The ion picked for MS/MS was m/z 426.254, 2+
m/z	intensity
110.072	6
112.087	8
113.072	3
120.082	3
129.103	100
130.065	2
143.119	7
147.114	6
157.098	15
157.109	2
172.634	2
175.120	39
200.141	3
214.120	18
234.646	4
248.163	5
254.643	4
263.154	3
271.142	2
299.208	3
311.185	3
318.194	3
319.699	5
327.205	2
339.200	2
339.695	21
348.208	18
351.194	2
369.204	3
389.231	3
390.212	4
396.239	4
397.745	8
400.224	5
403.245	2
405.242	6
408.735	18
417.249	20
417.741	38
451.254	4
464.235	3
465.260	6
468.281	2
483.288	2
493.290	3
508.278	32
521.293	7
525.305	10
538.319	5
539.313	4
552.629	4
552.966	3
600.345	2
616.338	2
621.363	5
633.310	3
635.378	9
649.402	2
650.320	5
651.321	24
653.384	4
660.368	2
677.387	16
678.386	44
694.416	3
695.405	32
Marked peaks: 175.12 y1, 468.28 y3, 525.31 y4, 263.15 y4++, 319.70 y5++, 695.41 y6, 348.21 y6++, 397.75 y7++, 157.10 b2, 214.12 b3, 327.21 b4, 521.29 b6, 677.39 b7, 339.20 b7++, 157.11 y1-H2O, 451.25 y3-NH3, 508.28 y4-NH3, 254.64 y4-NH3++, 621.36 y5-NH3, 311.19 y5-NH3++, 678.39 y6-NH3, 339.70 y6-NH3++, 389.23 y7-NH3++, 660.37 b7-NH3, 129.10 a2, 299.21 a4, 493.29 a6, 417.25 parent-H2O++, 417.74 parent-NH3++, 110.07 H immonium, 112.09 R-NH3 immonium
Assignment: GVGLGHRR (0.99)
Modifications: none | Monoisotopic mass: 850.4886 Da | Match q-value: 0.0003 | Protein: asparagine synthase (glutamine-hydrolyzing) (asnB, A0A4P6HQK1) | Residues: 47-54 | Neutral mass: 850.493 Da | Order not fixed by the main ion series: none

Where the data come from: Mid-exponential cells pelleted, sonicated, reduced (DTT), urea-denatured, acrylamide-alkylated, protein aggregation capture on magnetic beads, on-bead trypsin digestion, C8 cleanup; label-free nLC-MS/MS on Orbitrap Exploris 480. Sample conditions: material: cells; genotype: wild type; treatment: electron donor: ethanol; dose: 20 mM; medium: sulfate basal medium with cobalt and vitamin B12; time: mid-exponential phase. Enzymatic digestion was performed using trypsin. Recorded with HCD fragmentation (instrument: Orbitrap Exploris 480).